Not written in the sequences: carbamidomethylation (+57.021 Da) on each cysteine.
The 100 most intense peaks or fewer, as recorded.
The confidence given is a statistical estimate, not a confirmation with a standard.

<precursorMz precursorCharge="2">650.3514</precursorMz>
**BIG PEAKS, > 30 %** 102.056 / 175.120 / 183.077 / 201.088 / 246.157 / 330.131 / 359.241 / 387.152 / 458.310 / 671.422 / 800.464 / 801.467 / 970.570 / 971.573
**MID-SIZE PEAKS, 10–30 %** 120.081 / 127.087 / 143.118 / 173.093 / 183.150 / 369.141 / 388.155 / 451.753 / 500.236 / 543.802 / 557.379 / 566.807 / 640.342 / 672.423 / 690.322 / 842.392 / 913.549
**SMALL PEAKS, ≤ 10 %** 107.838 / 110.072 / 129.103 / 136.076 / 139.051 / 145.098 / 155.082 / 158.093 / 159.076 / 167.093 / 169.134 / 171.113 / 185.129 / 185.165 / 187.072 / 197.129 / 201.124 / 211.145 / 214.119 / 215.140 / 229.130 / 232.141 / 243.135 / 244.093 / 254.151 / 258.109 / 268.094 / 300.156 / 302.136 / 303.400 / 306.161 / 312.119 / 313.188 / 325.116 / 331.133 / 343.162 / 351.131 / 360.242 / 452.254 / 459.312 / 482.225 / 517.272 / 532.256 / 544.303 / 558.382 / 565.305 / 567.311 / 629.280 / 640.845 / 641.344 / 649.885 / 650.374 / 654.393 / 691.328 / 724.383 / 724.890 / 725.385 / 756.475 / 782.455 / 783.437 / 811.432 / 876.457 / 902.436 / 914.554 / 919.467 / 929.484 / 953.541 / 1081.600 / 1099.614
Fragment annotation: 175.12 is y1 +R, 246.16 is y2 +A, 359.24 is y3 +I, 458.31 is y4 +V, 557.38 is y5 +V, 671.42 is y6 +N, 800.46 is y7 +E, 913.55 is y8 +L, 970.57 is y9 +G, 1099.61 is y10 +E, 201.09 is b2 +[Formyl]-TA, 330.13 is b3 +E, 387.15 is b4 +G, 500.24 is b5 +L, 629.28 is b6 +E, 842.39 is b8 +NV, 158.09 is y1-NH3, 229.13 is y2-NH3, 654.39 is y6-NH3, 782.46 is y7-H2O, 783.44 is y7-NH3, 953.54 is y9-NH3, 1081.60 is y10-H2O, 183.08 is b2-H2O, 312.12 is b3-H2O, 369.14 is b4-H2O, 482.23 is b5-H2O, 102.06 is a1, 173.09 is a2, 302.14 is a3, 143.12 is GL-CO internal, 159.08 is EG-CO internal, 171.11 is GL internal, 185.13 is IA internal, 187.07 is EG internal, 214.12 is NV internal, 215.14 is LE-CO internal, 243.14 is LE internal, 244.09 is EN internal, 258.11 is AEG internal, 300.16 is EGL internal, 313.19 is NVV internal, 343.16 is ENV internal, 331.13 is b3 13C, 360.24 is y3 13C, 388.16 is b4 13C, 459.31 is y4 13C, 558.38 is y5 13C, 672.42 is y6 13C, 801.47 is y7 13C, 914.55 is y8 13C, 971.57 is y9 13C
Possible sequences:
1) [Formyl]-TAEGLENVVIAR: leaning
2) T[Formyl]AEGLENVVIAR: doubtful
Too few site-determining ions to place the modification firmly.

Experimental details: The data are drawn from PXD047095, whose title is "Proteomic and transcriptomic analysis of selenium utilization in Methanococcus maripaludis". Taxonomy: Methanococcus maripaludis. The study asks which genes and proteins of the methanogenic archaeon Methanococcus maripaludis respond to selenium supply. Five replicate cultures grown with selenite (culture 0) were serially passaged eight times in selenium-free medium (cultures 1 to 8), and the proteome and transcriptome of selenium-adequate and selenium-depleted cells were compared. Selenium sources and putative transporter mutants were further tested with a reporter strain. Proteolytic enzyme: trypsin. Instrument and fragmentation method: Q Exactive, HCD.